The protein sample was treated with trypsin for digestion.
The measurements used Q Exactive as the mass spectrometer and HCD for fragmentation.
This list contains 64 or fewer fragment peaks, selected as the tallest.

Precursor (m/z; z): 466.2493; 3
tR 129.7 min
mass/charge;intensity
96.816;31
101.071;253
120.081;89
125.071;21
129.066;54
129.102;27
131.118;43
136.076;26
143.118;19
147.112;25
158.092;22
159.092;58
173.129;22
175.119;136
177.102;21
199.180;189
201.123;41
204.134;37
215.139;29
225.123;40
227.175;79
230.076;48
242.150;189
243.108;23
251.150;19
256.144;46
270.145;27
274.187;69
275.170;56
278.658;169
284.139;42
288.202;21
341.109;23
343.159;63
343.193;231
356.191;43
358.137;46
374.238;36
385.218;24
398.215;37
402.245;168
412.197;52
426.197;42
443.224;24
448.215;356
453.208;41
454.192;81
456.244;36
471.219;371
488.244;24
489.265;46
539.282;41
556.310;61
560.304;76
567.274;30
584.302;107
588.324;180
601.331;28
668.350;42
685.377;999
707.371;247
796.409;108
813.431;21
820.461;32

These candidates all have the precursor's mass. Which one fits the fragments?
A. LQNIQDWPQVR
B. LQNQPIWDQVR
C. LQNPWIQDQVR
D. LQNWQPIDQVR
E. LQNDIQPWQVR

Option E. How many b and y ions match? 7 for A, 5 for B, 5 for C, 5 for D and 11 for E.

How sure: 99%
Assigned peaks: 101.071 -> Q immonium | 158.092 -> y1-NH3 | 159.092 -> W immonium | 175.119 -> y1 | 225.123 -> b2-NH3 | 230.076 -> ND internal | 242.150 -> b2 | 243.108 -> QN internal | 256.144 -> PW-CO internal | 274.187 -> y2 | 284.139 -> PW internal | 343.159 -> NDI internal | 343.193 -> y5(2+) | 356.191 -> b3 | 358.137 -> QND internal | 385.218 -> y3-NH3 | 402.245 -> y3 | 412.197 -> QPW internal | 443.224 -> a4 | 453.208 -> b4-H2O | 454.192 -> b4-NH3 | 471.219 -> b4 | 556.310 -> a5 | 567.274 -> b5-NH3 | 584.302 -> b5 | 588.324 -> y4 | 668.350 -> y5-NH3 | 685.377 -> y5 | 796.409 -> y6-NH3 | 813.431 -> y6